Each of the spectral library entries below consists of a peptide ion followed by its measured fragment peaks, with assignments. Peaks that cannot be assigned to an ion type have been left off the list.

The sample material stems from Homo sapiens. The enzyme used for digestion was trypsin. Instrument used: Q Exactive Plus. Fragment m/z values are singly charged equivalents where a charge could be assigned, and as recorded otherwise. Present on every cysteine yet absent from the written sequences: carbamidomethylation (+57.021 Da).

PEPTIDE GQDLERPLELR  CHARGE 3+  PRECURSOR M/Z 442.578
102.055 158 "immonium E"
112.087 54 "immonium R-NH3"
158.092 89 "a2"
169.061 319 "b2-NH3"
175.119 298 "y1"
186.087 182 "b2"
201.123 191 "internal DL-CO"
215.138 47 "internal LE-CO"
229.117 54 "internal DL"
243.134 82 "internal LE"
271.175 48 "y2-NH3"
284.087 49 "b3-NH3"
288.203 608 "y2"
301.115 37 "b3"
399.235 47 "y3-H2O"
417.246 61 "y3"
496.291 38 "internal LERP"
512.319 101 "y4-H2O"
530.328 41 "y4"
562.313 44 "y9-NH3++"
627.383 529 "y5"
766.455 49 "y6-NH3"
783.483 266 "y6"
894.514 106 "y7-H2O"
895.498 70 "y7-NH3"
912.525 338 "y7"
1025.610 559 "y8"
1140.636 999 "y9"
1250.686 55 "y10-H2O"
Conf.: firm

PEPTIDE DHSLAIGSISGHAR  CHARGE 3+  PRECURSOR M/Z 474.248
110.071 511 "immonium H"
158.092 83 "y1-NH3"
175.119 304 "y1"
225.098 146 "a2"
246.155 115 "y2"
253.092 394 "b2"
272.159 71 "internal SLA"
282.119 89 "internal SGH"
322.114 96 "b3-H2O"
340.125 152 "b3"
366.189 72 "y3-NH3"
435.198 127 "b4-H2O"
440.236 254 "y4"
453.208 140 "b4"
506.230 86 "b5-H2O"
510.242 82 "y5-NH3"
524.245 410 "b5"
527.268 999 "y5"
637.328 113 "b6"
640.352 134 "y6"
694.349 94 "b7"
727.380 92 "y7"
763.375 146 "b8-H2O"
784.403 355 "y8"
Conf.: firm

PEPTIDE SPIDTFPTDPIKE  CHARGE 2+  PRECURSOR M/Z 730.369
120.080 121 "immonium F"
157.097 672 "a2"
183.149 375 "internal PI-CO"
185.091 633 "b2"
211.144 157 "internal PI"
217.081 55 "internal DT"
221.128 79 "internal TF-CO"
229.117 90 "internal ID"
249.122 54 "internal TF"
276.154 806 "y2"
280.164 120 "b3-H2O"
296.124 108 "internal PTD-H2O"
298.175 229 "b3"
314.133 333 "internal PTD"
326.170 400 "internal PID"
339.237 238 "internal PIK"
411.183 79 "internal PTDP"
413.202 326 "b4"
427.218 81 "internal PIDT"
461.204 88 "internal DTFP"
486.292 999 "y4"
514.247 174 "b5"
524.270 182 "y9++"
574.286 78 "internal PIDTF"
601.315 92 "y5"
633.320 96 "a6"
643.307 199 "b6-H2O"
652.367 109 "internal PTDPIK"
661.315 88 "b6"
678.332 85 "y12-NH3++"
799.416 850 "y7"
946.481 288 "y8"
974.444 87 "b9"
1047.532 303 "y9"
1162.560 563 "y10"
1275.647 119 "y11"
Conf.: firm

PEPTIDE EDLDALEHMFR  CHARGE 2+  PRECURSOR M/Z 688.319
102.054 194 "a1"
110.071 229 "immonium H"
120.080 920 "immonium F"
175.117 349 "y1"
217.080 239 "a2"
227.065 307 "b2-H2O"
245.075 743 "b2"
300.153 137 "internal LDA"
322.184 151 "y2"
453.227 193 "y3"
590.281 978 "y4"
657.309 120 "b6"
719.323 840 "y5"
832.404 512 "y6"
903.441 999 "y7"
1018.468 797 "y8"
Conf.: firm